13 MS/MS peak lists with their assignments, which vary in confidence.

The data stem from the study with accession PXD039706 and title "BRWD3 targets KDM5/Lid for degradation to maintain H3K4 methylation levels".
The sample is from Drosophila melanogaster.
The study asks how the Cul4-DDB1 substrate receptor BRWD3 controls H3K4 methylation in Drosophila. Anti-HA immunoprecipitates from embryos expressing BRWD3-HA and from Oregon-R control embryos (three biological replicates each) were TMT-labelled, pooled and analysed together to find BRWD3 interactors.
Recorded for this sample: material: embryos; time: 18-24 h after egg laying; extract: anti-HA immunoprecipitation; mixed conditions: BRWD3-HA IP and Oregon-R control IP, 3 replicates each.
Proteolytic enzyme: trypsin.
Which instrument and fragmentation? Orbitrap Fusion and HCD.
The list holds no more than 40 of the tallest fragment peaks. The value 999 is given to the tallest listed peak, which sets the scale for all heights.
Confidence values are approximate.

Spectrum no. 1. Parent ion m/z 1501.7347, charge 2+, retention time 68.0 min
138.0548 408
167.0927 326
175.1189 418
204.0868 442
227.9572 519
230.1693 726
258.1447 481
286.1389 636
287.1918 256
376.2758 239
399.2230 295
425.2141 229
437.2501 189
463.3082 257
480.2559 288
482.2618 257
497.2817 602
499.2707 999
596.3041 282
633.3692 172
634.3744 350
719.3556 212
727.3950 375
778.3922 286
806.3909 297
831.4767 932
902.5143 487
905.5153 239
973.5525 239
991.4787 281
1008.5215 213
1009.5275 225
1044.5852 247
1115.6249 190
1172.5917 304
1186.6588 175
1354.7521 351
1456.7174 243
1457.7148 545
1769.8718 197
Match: [TMT6plex]-GPDYGSPSPFPVDGVEYPVNSNPPQR selected as M+1, probability 90%
Peaks accounted for:
* 175.12 = y_1
* 230.17 = intact tag
* 286.14 = int GVE
* 287.19 = b_1
* 480.26 = y_4-NH3
* 497.28 = y_4
* 499.27 = b_3
* 719.36 = b_5
* 778.39 = a_6
* 806.39 = b_6
* 1008.52 = y_9
* 1009.53 = y_9 iso1
* 1456.72 = y_13
* 1457.71 = y_13 iso1

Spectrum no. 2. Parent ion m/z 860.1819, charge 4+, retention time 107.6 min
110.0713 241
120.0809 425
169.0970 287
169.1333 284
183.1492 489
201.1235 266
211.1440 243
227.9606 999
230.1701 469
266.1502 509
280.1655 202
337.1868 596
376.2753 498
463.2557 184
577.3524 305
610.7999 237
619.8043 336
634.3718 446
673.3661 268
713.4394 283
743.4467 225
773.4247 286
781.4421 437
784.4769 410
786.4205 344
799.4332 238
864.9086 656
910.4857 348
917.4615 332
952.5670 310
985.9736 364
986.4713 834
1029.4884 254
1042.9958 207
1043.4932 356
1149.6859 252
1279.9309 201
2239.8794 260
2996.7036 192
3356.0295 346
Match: [TMT6plex]-ANIEEMPSHLFDDLENLESIEFGSNK[TMT6plex] selected as M+1, probability 90%
Peaks accounted for:
* 110.07 = Imm-H
* 120.08 = Imm-F
* 230.17 = intact tag
* 376.28 = y_1
* 577.35 = y_3
* 610.80 = b_9-H2O²⁺
* 619.80 = b_9²⁺
* 634.37 = y_4
* 781.44 = y_5
* 786.42 = b_5
* 864.91 = b_13²⁺
* 910.49 = y_6
* 917.46 = b_6
* 985.97 = b_15²⁺
* 986.47 = b_15²⁺ iso1
* 1043.00 = b_16²⁺
* 1043.49 = b_16²⁺ iso1

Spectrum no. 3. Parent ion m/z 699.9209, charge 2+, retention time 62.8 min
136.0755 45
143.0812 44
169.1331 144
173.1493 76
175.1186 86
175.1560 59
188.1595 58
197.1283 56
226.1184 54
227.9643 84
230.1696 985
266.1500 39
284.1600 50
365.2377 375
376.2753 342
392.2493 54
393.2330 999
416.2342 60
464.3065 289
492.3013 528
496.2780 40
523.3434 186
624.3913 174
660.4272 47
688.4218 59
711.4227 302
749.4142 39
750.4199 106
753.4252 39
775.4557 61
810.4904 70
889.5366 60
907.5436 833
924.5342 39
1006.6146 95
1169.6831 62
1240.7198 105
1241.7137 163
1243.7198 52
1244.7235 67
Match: [TMT6plex]-YVPVSTFK[TMT6plex], probability 99%
Taxon: Drosophila melanogaster
Termini: one end was not made by the enzyme
Peaks accounted for:
* 136.08 = Imm-Y
* 169.13 = int VP-CO
* 197.13 = int VP
* 230.17 = intact tag
* 266.15 = int PVS-H2O
* 284.16 = int PVS
* 365.24 = a_1
* 376.28 = y_1
* 393.23 = b_1
* 464.31 = a_2
* 492.30 = b_2
* 523.34 = y_2
* 624.39 = y_3
* 660.43 = a_4
* 688.42 = b_4
* 711.42 = y_4
* 775.46 = b_5
* 810.49 = y_5
* 889.54 = y_6-H2O
* 907.54 = y_6
* 1006.61 = y_7

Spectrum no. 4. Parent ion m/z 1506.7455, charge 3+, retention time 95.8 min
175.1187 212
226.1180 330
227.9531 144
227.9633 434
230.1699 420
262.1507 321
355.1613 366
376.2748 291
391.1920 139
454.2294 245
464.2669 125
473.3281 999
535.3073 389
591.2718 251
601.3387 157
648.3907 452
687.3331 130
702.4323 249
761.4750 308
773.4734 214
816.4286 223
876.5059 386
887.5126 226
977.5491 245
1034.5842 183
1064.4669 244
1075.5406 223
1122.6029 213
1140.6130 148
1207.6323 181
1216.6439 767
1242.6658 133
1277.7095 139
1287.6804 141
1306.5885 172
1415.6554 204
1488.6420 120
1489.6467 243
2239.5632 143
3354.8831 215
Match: [TMT6plex]-AYAIIDTYFSNGDDEAEQELAPQEVNGALEFNATQPK[TMT6plex] selected as M+1, probability 70% / [TMT6plex]-AYAIIDTYFSN[Deamidated]GDDEAEQELAPQEVNGALEFNATQPK[TMT6plex], probability 10% / [TMT6plex]-AYAIIDTYFSNGDDEAEQELAPQEVN[Deamidated]GALEFNATQPK[TMT6plex], probability 10%
A deamidated peptide is hard to tell from a heavier isotope of the unmodified one.
Taxon: Drosophila melanogaster
Peaks accounted for for the leading candidate:
* 226.12 = int PQ
* 230.17 = intact tag
* 355.16 = int PQE
* 376.27 = y_1
* 454.23 = int PQEV
* 464.27 = b_2
* 473.33 = y_2
* 535.31 = b_3
* 648.39 = b_4
* 702.43 = y_4
* 761.48 = b_5
* 773.47 = y_5
* 876.51 = b_6
* 887.51 = y_6
* 977.55 = b_7
* 1034.58 = y_7
* 1122.60 = b_8-H2O
* 1140.61 = b_8
* 1287.68 = b_9

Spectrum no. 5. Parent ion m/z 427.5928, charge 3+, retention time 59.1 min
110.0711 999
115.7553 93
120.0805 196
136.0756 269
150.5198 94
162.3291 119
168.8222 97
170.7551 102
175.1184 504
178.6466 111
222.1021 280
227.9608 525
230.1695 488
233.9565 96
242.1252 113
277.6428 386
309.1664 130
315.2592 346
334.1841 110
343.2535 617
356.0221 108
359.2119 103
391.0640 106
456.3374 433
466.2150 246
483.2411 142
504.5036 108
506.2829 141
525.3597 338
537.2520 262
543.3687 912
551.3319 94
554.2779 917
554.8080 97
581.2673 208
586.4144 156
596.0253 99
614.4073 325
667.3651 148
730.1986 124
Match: [TMT6plex]-LLSAIANH[Carbamidomethyl]R, probability 75%
Peaks accounted for:
* 110.07 = Imm-H
* 175.12 = y_1
* 230.17 = intact tag
* 242.13 = y_3²⁺
* 277.64 = y_4²⁺
* 315.26 = a_1
* 334.18 = y_5²⁺
* 343.25 = b_1
* 456.34 = b_2
* 466.22 = y_3-NH3
* 483.24 = y_3
* 525.36 = b_3-H2O
* 537.25 = y_4-NH3
* 543.37 = b_3
* 554.28 = y_4
* 586.41 = a_4
* 614.41 = b_4
* 667.37 = y_5

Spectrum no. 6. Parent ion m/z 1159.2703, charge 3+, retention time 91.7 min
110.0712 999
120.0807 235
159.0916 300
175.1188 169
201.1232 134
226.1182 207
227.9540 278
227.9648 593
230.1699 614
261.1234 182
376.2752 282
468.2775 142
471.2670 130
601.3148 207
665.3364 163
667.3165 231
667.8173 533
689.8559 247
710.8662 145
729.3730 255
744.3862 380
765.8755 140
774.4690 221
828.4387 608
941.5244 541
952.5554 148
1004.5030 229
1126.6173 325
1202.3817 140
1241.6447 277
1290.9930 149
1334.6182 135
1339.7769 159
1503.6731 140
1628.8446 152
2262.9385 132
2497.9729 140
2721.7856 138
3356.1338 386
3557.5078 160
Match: [TMT6plex]-NAADGAVLWNHLIQDC[Carbamidomethyl]ELVSSPTAPLLNAR selected as M+1, probability 90%
Taxon: Drosophila melanogaster
Peaks accounted for:
* 110.07 = Imm-H
* 159.09 = Imm-W
* 175.12 = y_1
* 230.17 = intact tag
* 468.28 = b_3-H2O
* 601.31 = b_4
* 689.86 = b_11²⁺
* 729.37 = b_6
* 828.44 = b_7
* 941.52 = b_8
* 952.56 = y_9
* 1004.50 = b_16²⁺
* 1126.62 = y_11
* 1241.64 = b_10

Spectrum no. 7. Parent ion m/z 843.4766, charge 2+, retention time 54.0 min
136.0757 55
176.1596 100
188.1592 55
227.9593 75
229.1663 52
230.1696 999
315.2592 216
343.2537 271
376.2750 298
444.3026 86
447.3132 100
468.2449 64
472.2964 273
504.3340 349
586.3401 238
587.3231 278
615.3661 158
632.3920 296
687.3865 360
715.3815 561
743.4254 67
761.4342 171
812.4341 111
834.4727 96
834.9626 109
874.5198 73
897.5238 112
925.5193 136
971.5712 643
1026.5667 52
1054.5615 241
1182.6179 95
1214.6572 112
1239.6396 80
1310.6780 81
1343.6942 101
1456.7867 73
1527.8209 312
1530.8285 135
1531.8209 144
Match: [TMT6plex]-LENQ[Deamidated]PLEQGAK[TMT6plex], probability 50% / [TMT6plex]-LEN[Deamidated]QPLEQGAK[TMT6plex], probability 50%
Same sequence; the site is what is uncertain.
Peaks accounted for for the leading candidate:
* 230.17 = intact tag
* 315.26 = a_1
* 343.25 = b_1
* 376.28 = y_1
* 444.30 = a_2
* 447.31 = y_2
* 468.24 = int PLEQ
* 472.30 = b_2
* 504.33 = y_3
* 586.34 = b_3
* 615.37 = y_4-NH3
* 632.39 = y_4
* 687.39 = a_4
* 715.38 = b_4
* 743.43 = y_5-H2O
* 761.43 = y_5
* 812.43 = b_5
* 834.47 = prec-H2O²⁺
* 834.96 = prec-NH3²⁺
* 874.52 = y_6
* 897.52 = a_6
* 925.52 = b_6
* 971.57 = y_7
* 1026.57 = a_7
* 1054.56 = b_7
* 1182.62 = b_8
* 1214.66 = y_9
* 1239.64 = b_9
* 1310.68 = b_10
* 1343.69 = y_10

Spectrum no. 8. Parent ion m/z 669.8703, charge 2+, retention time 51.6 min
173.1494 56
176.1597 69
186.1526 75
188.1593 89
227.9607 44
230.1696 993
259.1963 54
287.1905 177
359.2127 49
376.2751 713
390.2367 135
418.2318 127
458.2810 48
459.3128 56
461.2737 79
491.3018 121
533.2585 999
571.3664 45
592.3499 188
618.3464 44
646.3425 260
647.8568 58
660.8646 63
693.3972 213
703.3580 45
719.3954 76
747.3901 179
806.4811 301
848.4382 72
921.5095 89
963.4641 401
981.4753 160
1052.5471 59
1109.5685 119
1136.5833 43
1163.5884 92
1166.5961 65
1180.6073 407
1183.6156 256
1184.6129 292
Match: [TMT6plex]-GMDLTTDK[TMT6plex], probability 99%
Taxon: Drosophila melanogaster
Termini: one end was not made by the enzyme
Peaks accounted for:
* 230.17 = intact tag
* 259.20 = a_1
* 287.19 = b_1
* 376.28 = y_1
* 390.24 = a_2
* 418.23 = b_2
* 491.30 = y_2
* 533.26 = b_3
* 592.35 = y_3
* 618.35 = a_4
* 646.34 = b_4
* 660.86 = prec-H2O²⁺
* 693.40 = y_4
* 719.40 = a_5
* 747.39 = b_5
* 806.48 = y_5
* 848.44 = b_6
* 921.51 = y_6
* 963.46 = b_7
* 1052.55 = y_7

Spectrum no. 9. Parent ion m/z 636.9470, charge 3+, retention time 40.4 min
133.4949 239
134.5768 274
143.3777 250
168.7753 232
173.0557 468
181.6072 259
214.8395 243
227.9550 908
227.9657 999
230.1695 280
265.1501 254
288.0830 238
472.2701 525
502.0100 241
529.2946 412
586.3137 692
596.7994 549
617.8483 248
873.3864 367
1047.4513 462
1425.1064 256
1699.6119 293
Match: [TMT6plex]-AGGGGGGDDSSVQDESLDG, probability 90%
Taxon: Drosophila melanogaster
Termini: one end was not made by the enzyme
Peaks accounted for:
* 173.06 = y_2-H2O
* 230.17 = intact tag
* 288.08 = int GDD
* 472.27 = b_4
* 529.29 = b_5
* 586.31 = b_6
* 873.39 = b_9
* 1047.45 = b_11

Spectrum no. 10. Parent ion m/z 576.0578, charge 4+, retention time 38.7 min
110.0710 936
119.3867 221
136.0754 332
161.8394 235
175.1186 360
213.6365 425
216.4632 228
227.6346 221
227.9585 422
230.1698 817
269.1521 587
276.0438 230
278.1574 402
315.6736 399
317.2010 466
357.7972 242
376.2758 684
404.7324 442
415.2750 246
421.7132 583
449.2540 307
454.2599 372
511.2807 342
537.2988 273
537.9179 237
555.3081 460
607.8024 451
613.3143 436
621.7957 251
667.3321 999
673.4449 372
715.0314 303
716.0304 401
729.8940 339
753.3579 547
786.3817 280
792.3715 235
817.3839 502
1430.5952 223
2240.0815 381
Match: [TMT6plex]-EDRPDTGGGGAGGDRPSIK[TMT6plex] selected as M+1, probability 90%
Taxon: Drosophila melanogaster
Peaks accounted for:
* 230.17 = intact tag
* 315.67 = b_3²⁺
* 376.28 = y_1
* 415.28 = y_5²⁺
* 421.71 = b_5²⁺
* 613.31 = b_3-NH3
* 621.80 = b_11²⁺
* 673.44 = y_4
* 729.89 = y_14²⁺

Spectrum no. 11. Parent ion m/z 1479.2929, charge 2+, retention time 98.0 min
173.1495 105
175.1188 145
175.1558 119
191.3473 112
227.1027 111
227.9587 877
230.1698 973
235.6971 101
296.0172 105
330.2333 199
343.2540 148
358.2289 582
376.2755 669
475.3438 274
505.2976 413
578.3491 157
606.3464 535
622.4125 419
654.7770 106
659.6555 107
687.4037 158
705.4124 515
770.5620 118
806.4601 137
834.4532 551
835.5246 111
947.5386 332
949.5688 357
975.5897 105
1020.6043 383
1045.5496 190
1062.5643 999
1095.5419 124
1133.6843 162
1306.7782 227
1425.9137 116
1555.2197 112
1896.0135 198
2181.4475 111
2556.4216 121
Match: [TMT6plex]-QFTVELDPETFDTAIAGGNVFVK[TMT6plex] selected as M+1, probability 99%
Taxon: Drosophila melanogaster
Peaks accounted for:
* 227.10 = int PE
* 230.17 = intact tag
* 330.23 = a_1
* 358.23 = b_1
* 376.28 = y_1
* 475.34 = y_2
* 505.30 = b_2
* 578.35 = a_3
* 606.35 = b_3
* 622.41 = y_3
* 687.40 = b_4-H2O
* 705.41 = b_4
* 806.46 = a_5
* 834.45 = b_5
* 835.52 = y_5
* 947.54 = b_6
* 949.57 = y_7
* 1020.60 = y_8
* 1045.55 = b_7-NH3
* 1062.56 = b_7
* 1133.68 = y_9

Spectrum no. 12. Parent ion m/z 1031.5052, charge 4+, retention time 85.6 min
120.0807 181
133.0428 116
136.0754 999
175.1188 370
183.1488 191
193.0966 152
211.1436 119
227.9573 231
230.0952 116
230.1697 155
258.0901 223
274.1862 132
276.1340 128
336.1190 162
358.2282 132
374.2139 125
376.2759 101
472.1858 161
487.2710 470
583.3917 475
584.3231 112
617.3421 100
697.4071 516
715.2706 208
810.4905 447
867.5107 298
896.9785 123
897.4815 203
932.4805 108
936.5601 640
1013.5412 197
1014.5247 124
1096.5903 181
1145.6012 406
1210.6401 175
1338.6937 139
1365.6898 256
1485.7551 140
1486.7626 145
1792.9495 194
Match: [TMT6plex]-QEPLLGYDYGYSPC[Carbamidomethyl]VDNEPPIFQNC[Carbamidomethyl]PQQPIVVR selected as M+1, probability 98%
Taxon: Drosophila melanogaster
Peaks accounted for:
* 120.08 = Imm-F
* 133.04 = Imm-C(cam)
* 136.08 = Imm-Y
* 175.12 = y_1
* 183.15 = int PL-CO
* 211.14 = int PL
* 230.10 = int PC[Carbamidomethyl]-CO
* 230.17 = intact tag
* 258.09 = int PC[Carbamidomethyl]
* 274.19 = y_2
* 276.13 = int FQ
* 336.12 = int GYD
* 358.23 = b_1
* 472.19 = int PC[Carbamidomethyl]VD
* 487.27 = b_2
* 583.39 = y_5
* 584.32 = b_3
* 697.41 = b_4
* 715.27 = int PC[Carbamidomethyl]VDNE
* 810.49 = b_5
* 867.51 = b_6
* 896.98 = y_15²⁺
* 897.48 = y_15²⁺ iso1
* 936.56 = y_8
* 1013.54 = b_7-NH3
* 1096.59 = y_9
* 1145.60 = b_8
* 1210.64 = y_10
* 1338.69 = y_11
* 1365.69 = b_10
* 1485.76 = y_12
* 1486.76 = y_12 iso1
* 1792.95 = y_15

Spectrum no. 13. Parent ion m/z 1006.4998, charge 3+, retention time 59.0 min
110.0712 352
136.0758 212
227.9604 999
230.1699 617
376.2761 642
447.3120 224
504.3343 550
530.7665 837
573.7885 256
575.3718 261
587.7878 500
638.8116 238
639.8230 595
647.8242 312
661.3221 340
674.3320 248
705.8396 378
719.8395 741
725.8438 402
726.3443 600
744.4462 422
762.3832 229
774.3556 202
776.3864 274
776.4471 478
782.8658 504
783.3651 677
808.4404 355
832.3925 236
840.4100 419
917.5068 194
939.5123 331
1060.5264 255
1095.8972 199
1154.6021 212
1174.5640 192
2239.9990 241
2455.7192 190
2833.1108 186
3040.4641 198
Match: [TMT6plex]-VYQTSHDNFENVAQNTYSNAQK[TMT6plex] selected as M+1, probability 99%
Peaks accounted for:
* 110.07 = Imm-H
* 136.08 = Imm-Y
* 230.17 = intact tag
* 376.28 = y_1
* 504.33 = y_2
* 530.77 = b_7²⁺
* 575.37 = y_3
* 587.79 = b_8²⁺
* 661.32 = b_9²⁺
* 725.84 = b_10²⁺
* 726.34 = b_10²⁺ iso1
* 774.36 = b_11-NH3²⁺
* 776.45 = y_5
* 782.87 = b_11²⁺
* 783.37 = b_11²⁺ iso1
* 808.44 = b_5
* 832.39 = b_12²⁺
* 939.51 = y_6
* 1060.53 = b_7
* 1154.60 = y_8
* 1174.56 = b_8